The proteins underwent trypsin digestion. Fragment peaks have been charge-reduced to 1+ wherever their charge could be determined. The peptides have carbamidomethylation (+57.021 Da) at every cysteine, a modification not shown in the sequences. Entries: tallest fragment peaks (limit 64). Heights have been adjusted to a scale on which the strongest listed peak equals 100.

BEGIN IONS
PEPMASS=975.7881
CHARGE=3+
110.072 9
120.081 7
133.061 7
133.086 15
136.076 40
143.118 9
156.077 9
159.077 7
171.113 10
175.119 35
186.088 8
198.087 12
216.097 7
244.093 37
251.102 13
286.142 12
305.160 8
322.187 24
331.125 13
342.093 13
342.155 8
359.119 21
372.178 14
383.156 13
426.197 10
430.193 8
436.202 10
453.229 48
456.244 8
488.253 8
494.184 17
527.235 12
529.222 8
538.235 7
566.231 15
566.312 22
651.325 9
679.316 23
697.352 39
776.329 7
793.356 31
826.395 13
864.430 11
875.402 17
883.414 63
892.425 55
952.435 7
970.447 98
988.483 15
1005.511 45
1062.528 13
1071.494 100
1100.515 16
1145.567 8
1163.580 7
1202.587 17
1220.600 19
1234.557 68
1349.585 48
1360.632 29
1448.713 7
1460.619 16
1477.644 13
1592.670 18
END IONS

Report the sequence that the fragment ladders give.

The 3+ precursor at m/z 975.7881 corresponds to a neutral mass of 2924.342 Da.

Reading the y ions from the C-terminus, with water plus a proton (19.018) as the start:
y1 175.119: +156.101 = R
y2 322.187: +147.068 = F
y3 453.229: +131.042 = M
y4 566.312: +113.083 = L/I
y5 697.352: +131.040 = M
y6 826.395: +129.043 = E
y7 883.414: +57.019 = G
y8 970.447: +87.033 = S
y9 1071.494: +101.047 = T
y10 1234.557: +163.063 = Y
y11 1349.585: +115.028 = D
y12 1477.644: +128.059 = Q
y13 1592.670: +115.026 = D
The whole peptide (MH+) lies 1332.68 above the last y ion, matching a stretch that the mass alone does not identify

Beginning at a proton (1.007), read the b ions from the N-terminus:
b2 186.088: +185.081 = a gap that fits A + N, or G + Q (order open)
b 566.231: +380.143 = a stretch that the mass alone does not identify
b 679.316: +113.085 = L/I
b 793.356: +114.040 = N
b 892.425: +99.069 = V
b 1005.511: +113.086 = L/I
b 1062.528: +57.017 = G
b 1163.580: +101.052 = T
b 1220.600: +57.020 = G
b 1448.713: +228.113 = a gap that fits D + L/I, or E + V, or M + P (order open)

Across the two ladders, b 1220.600 to the complement of y 1592.670: 113.09 = L/I

Putting the steps together: (185.081 Da)(380.143 Da)LNVLGTGLDQDYTSGEMLMFR. This is not a full sequence. Each L may be isoleucine.

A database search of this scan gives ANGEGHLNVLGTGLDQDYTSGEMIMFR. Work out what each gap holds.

- AN: calculated 185.080, observed 185.081
- GEGH: calculated 380.144, observed 380.143
Calculated mass 2924.343 Da; observed 2924.342 Da.

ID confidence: firm, 99%
Peak identities: [(175.119, "y1+"), (322.187, "y2+"), (453.229, "y3+"), (566.312, "y4+"), (697.352, "y5+"), (826.395, "y6+"), (883.414, "y7+"), (970.447, "y8+"), (1071.494, "y9+"), (1234.557, "y10+"), (1349.585, "y11+"), (1477.644, "y12+"), (1592.670, "y13+"), (186.088, "b2+"), (566.231, "b6+"), (679.316, "b7+"), (793.356, "b8+"), (892.425, "b9+"), (1005.511, "b10+"), (1062.528, "b11+"), (1163.580, "b12+"), (1220.600, "b13+"), (1448.713, "b15+"), (305.160, "y2-NH3+"), (436.202, "y3-NH3+"), (952.435, "y8-H2O+"), (1460.619, "y12-NH3+"), (776.329, "b8-NH3+"), (875.402, "b9-NH3+"), (988.483, "b10-NH3+"), (1145.567, "b12-H2O+"), (1202.587, "b13-H2O+"), (538.235, "a6+"), (651.325, "a7+"), (864.430, "a9+"), (143.118, "internal LG-CO"), (159.077, "internal GT"), (171.113, "internal LG"), (198.087, "internal GTG-H2O"), (216.097, "internal GTG"), (244.093, "internal DQ"), (286.142, "internal GLD"), (359.119, "internal DQD"), (110.072, "Imm-H"), (120.081, "Imm-F"), (136.076, "Imm-Y")]